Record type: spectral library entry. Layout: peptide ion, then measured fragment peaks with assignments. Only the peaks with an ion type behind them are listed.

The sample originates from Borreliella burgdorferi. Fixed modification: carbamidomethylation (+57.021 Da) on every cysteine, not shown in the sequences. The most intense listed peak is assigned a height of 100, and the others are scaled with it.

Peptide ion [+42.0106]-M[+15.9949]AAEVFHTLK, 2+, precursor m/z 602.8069
86.096:35 "immonium L/I"
102.055:11 "immonium E"
110.071:10 "immonium H"
120.081:11 "immonium F"
129.102:100 "y1-H2O"
130.086:25 "y1-NH3"
147.113:35 "y1"
260.197:10 "y2"
361.245:12 "y3"
498.305:19 "y4"
593.795:17 "precursor-H2O++"
645.372:33 "y5"
744.442:32 "y6"
855.475:14 "y7-H2O"
873.484:55 "y7"
944.522:33 "y8"
997.550:8 "y9-H2O"
1015.558:51 "y9"
Match probability: 99%

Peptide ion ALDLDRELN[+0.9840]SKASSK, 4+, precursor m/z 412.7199
129.103:74 "y1-H2O"
130.087:17 "y1-NH3"
147.113:21 "y1"
157.134:100 "a2"
185.129:19 "b2"
201.124:68 "internal LD-CO"
216.135:14 "y2-H2O"
229.119:17 "internal LD"
234.146:17 "y2"
260.659:7 "y5++"
295.170:5 "y6-H2O++"
304.175:50 "y6++"
321.178:25 "y3"
361.689:11 "y7++"
374.205:16 "y10+++"
392.216:61 "y4"
450.242:7 "y12+++"
488.585:14 "y13+++"
500.249:10 "internal DLDR"
514.264:17 "internal LDRE"
520.311:14 "y5"
560.803:7 "y10++"
589.332:6 "y6-H2O"
607.343:27 "y6"
609.312:9 "y11-H2O++"
609.810:10 "y11-H2O++ 13C"
618.317:34 "y11++"
665.854:5 "y12-H2O++"
674.859:21 "y12++"
704.364:10 "y7-H2O"
722.373:43 "y7"
732.373:39 "y13++"
742.375:44 "b14-H2O++"
Match probability: 99%